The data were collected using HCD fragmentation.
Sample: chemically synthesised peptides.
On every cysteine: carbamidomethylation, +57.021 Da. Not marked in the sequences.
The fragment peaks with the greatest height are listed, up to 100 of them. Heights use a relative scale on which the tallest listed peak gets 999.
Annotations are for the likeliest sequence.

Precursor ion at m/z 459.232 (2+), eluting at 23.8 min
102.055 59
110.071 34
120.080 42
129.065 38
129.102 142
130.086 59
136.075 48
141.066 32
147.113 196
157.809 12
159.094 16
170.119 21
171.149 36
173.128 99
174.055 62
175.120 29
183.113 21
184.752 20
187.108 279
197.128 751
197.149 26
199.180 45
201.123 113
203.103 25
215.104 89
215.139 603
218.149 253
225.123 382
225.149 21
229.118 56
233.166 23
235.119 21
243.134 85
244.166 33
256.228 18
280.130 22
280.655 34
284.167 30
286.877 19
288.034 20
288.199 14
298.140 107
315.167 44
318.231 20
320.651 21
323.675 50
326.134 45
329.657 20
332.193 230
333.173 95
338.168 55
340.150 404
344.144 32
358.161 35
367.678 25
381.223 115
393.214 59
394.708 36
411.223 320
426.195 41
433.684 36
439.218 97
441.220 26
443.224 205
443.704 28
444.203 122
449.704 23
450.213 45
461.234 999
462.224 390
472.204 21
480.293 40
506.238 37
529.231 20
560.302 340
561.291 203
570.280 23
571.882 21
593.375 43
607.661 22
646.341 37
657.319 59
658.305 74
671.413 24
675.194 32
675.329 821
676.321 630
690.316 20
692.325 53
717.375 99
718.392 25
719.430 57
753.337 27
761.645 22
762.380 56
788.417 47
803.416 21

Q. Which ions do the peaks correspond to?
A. a1+ at 102.055, y1-H2O+ at 129.102, y1-NH3+ at 130.086, y1+ at 147.113, int. DV-CO at 187.108, y2-NH3+ at 201.123, int. DV at 215.104, a2+ at 215.139, y2+ at 218.149, b2-H2O+ at 225.123, int. LD at 229.118, b2+ at 243.134, y5++ at 280.655, y3-NH3+ at 315.167, int. DVE-H2O at 326.134, y6-NH3++ at 329.657, y3+ at 332.193, y6++ at 338.168, b3-H2O+ at 340.150, int. DVE at 344.144, b3+ at 358.161, y7++ at 394.708, b4-H2O+ at 439.218, y4-H2O+ at 443.224, y4-NH3+ at 444.203, y4+ at 461.234, y5+ at 560.302, y6-H2O+ at 657.319, y6-NH3+ at 658.305, y6+ at 675.329, b7-H2O+ at 753.337, y7+ at 788.417

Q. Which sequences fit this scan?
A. ELDVENAK
Confidence: 99%

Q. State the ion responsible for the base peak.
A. The signal at m/z 461.234 is annotated y4+: the last 4 residues (ENAK), charge 1+.